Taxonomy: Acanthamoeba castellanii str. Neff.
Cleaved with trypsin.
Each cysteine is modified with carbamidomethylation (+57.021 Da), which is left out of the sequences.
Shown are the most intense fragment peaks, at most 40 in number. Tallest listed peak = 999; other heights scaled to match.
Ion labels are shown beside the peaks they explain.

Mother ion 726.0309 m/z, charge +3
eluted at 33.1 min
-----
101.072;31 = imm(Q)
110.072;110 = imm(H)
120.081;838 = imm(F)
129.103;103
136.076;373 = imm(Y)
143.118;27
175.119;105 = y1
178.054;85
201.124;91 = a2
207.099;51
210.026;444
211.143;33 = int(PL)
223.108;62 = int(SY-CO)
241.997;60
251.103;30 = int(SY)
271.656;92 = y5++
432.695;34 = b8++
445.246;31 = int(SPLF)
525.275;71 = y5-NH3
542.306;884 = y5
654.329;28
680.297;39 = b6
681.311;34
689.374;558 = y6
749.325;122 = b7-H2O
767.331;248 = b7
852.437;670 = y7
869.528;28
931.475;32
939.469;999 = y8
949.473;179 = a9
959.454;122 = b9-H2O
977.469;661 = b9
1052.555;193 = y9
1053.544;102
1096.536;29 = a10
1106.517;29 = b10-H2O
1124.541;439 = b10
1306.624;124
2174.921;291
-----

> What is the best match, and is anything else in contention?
{"EVQGHESPLFLSYFPNGVR": 0.99}

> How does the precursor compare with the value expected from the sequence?
Compared with the calculated m/z (726.0322), the error amounts to -1.9 ppm.

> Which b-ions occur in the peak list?
b6, b7, b8, b9 and b10.

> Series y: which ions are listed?
y1, y5, y6, y7, y8 and y9.

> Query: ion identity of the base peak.
m/z 939.469 corresponds to y8, i.e. the last 8 residues (SYFPNGVR), charge 1+.